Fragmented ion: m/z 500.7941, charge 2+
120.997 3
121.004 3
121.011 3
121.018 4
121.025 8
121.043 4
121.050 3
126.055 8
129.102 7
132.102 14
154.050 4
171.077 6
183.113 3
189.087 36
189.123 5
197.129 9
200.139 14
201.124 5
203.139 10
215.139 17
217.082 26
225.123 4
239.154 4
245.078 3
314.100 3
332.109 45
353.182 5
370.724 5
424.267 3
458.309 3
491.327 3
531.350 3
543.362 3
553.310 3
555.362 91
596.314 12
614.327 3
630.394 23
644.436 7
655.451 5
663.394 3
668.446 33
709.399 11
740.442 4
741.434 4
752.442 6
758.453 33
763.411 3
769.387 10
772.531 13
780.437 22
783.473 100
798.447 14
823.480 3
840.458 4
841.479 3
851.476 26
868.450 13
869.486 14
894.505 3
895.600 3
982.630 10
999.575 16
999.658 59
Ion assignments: 132.102 [y1 +L], 203.139 [y2 +A], 543.362 [y5 +RLA], 630.394 [y6 +S], 758.453 [y7 +Q], 614.327 [b5], 798.447 [b7 +LA], 869.486 [b8 +A], 740.442 [y7-H2O], 370.724 [y7-H2O²⁺], 225.123 [b2-H2O], 353.182 [b3-H2O], 596.314 [b5-H2O], 709.399 [b6-H2O], 780.437 [b7-H2O], 851.476 [b8-H2O], 215.139 [a2]
Top hit: ELQSRLAAL
Confidence in the match: 99%
Mods: none | Molecular formula: C43H77N13O14 | Mass error: +2.3 ppm | Explained intensity: 26% | Source protein: Trafficking protein particle complex subunit 5 (TRAPPC5, Q8IUR0) | Residues: 49-57 | Taxon: Homo sapiens | Order not shown by the fragments: E1-L2, L6-A7
Probable second peptide in the scan: SEDLPRAVI, 2+, precursor 500.28. Ions: 217.082 [b2], 332.109 [b3], 458.309 [y4], 555.362 [y5], 668.446 [y6], 769.387 [b7], 783.473 [y7], 868.450 [b8]

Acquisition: The sample derives from Homo sapiens. Experimental condition: material: primary tumor tissue (colon); clinical group: colorectal signet ring cell carcinoma; extract: HLA class I peptides (W6/32 immunoprecipitation). A protease was not used on the sample before the peptides were measured. Mass spectrometer used: Orbitrap Ascend.